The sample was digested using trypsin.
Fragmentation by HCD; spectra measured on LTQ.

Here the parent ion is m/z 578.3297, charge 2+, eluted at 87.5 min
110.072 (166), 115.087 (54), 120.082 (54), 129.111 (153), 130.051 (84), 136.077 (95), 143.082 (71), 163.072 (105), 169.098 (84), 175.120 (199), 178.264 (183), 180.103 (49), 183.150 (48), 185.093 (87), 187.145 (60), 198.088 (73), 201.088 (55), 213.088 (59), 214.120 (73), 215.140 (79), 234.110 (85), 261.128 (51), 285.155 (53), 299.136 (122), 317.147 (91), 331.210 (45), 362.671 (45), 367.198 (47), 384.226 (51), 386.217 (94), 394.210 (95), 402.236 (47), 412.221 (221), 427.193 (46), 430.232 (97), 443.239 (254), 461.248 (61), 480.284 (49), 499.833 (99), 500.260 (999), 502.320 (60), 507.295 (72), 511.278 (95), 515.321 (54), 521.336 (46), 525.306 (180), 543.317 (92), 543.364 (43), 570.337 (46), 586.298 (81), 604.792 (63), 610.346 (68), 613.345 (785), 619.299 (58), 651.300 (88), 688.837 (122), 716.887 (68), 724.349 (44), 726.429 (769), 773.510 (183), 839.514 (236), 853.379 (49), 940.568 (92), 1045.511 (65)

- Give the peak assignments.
  175.120 (y1 +R), 386.217 (y4 +PGG), 443.239 (y5 +G), 500.260 (y6 +G), 613.345 (y7 +I), 726.429 (y8 +L), 839.514 (y9 +L), 940.568 (y10 +T), 317.147 (b4), 430.232 (b5 +L), 543.317 (b6 +L), 198.088 (b3-H2O), 299.136 (b4-H2O), 412.221 (b5-H2O), 525.306 (b6-H2O), 402.236 (a5), 515.321 (a6), 187.145 (int TL-CO), 215.140 (int TL)

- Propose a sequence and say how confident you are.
  GSATLLIGGPGGR, probability 99%

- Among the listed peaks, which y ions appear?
  y1, y4, y5, y6, y7, y8, y9 and y10.

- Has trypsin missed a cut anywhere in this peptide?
  No missed cleavages.

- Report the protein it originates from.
  Hypothetical conserved protein (RHE_PE00395, Q2K134), residues 73 to 85.